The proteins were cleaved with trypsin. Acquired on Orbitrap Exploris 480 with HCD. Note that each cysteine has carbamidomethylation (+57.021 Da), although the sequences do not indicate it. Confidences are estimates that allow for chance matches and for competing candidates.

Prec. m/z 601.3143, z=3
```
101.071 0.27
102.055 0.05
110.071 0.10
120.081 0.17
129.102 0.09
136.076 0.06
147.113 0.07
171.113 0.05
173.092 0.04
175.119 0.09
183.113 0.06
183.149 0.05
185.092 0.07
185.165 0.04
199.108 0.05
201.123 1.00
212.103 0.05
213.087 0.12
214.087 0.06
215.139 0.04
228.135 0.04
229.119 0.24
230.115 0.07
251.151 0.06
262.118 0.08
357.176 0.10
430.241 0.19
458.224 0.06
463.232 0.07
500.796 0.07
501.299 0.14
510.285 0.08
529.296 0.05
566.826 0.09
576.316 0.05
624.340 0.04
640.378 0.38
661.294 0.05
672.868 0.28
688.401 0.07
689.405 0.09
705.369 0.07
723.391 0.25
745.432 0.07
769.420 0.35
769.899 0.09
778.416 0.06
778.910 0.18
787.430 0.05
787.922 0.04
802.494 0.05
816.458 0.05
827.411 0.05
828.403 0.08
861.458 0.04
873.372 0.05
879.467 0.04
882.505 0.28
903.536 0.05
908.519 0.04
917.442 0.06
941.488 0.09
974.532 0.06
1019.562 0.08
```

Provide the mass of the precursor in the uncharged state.
Applying (m/z − 1.00728) × 3 yields 1800.921 Da.

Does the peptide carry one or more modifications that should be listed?
Modifications to report: none.

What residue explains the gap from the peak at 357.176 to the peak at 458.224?
Taking the difference yields 101.048, in agreement with threonine (T), residue mass 101.048.

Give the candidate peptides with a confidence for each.
- DLQTPDLHIEPLPSAR, probability 0.90

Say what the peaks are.
- y1, 175.119
- y4, 430.241
- y6, 640.378
- y7, 769.420
- y8, 882.505
- y9, 1019.562
- y9²⁺, 510.285
- y10²⁺, 566.826
- y11²⁺, 624.340
- y12²⁺, 672.868
- y13²⁺, 723.391
- b2, 229.119
- b3, 357.176
- b4, 458.224
- y14-H2O²⁺, 778.416
- b14-H2O²⁺, 769.899
- a2, 201.123
- TP-CO internal, 171.113
- PS internal, 185.092
- TP internal, 199.108
- QT-H2O internal, 212.103
- PD internal, 213.087
- QT internal, 230.115
- LH internal, 251.151
- PDLH internal, 463.232
- PDLHI internal, 576.316
- imm. Q, 101.071
- imm. E, 102.055
- imm. H, 110.071

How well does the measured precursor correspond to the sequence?
We calculate m/z 601.3196, so the error is -8.8 ppm.

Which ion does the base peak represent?
The ion at m/z 201.123 is a2, corresponding to the first 2 residues (DL), charge 1+, minus CO.